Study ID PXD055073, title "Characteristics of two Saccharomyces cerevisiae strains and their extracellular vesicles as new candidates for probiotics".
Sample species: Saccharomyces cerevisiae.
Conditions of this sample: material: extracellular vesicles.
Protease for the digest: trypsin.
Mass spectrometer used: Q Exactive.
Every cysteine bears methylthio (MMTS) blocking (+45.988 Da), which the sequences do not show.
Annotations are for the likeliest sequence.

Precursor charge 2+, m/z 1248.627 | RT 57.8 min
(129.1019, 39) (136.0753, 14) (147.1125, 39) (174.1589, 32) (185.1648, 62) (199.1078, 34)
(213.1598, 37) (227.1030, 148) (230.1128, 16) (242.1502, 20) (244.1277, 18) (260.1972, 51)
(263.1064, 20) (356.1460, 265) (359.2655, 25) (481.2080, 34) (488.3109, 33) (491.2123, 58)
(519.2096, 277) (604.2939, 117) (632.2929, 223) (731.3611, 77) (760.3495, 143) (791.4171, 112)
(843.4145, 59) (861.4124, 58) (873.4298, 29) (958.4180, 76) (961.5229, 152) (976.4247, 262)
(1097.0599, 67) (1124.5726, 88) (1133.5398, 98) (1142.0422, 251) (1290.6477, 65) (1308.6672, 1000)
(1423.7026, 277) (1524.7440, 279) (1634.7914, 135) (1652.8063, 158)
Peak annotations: 147.11 [y_1 +K], 260.20 [y_2 +L], 359.27 [y_3 +V], 488.31 [y_4 +E], 791.42 [y_7 +TSD], 961.52 [y_9 +GL], 1124.57 [y_10 +Y], 1308.67 [y_12 +PS], 1423.70 [y_13 +D], 1524.74 [y_14 +T], 1652.81 [y_15 +Q], 213.16 [b_2 +LV], 731.36 [b_6], 129.10 [y_1-H2O], 1290.65 [y_12-H2O], 1634.79 [y_15-H2O], 1133.54 [y_20-H2O 2+], 185.16 [a_2], 199.11 [internal PE-CO], 227.10 [internal PE], 230.11 [internal QT], 242.15 [internal LQ], 356.15 [internal PEE], 519.21 [internal PEEY], 632.29 [internal PEEYL], 760.35 [internal PEEYLQ], 136.08 [immonium Y]
Suggested sequence: LVPEEYLQTDPSYGLTSDEVLK
P(correct): 0.99
Modifications: none | Molecular formula: C112H174N24O40 | Explained intensity: 78% | Bonds covered: 13 of 21 | From protein: Plasma membrane ATPase (PMA1, A6ZUY5) | Protein positions: 74-95 | Organism: Saccharomyces cerevisiae | Neutral mass: 2495.239 Da | Order taken from the database: L1-V2, P3-Y6, P11-S12, G14-L15, T16-D18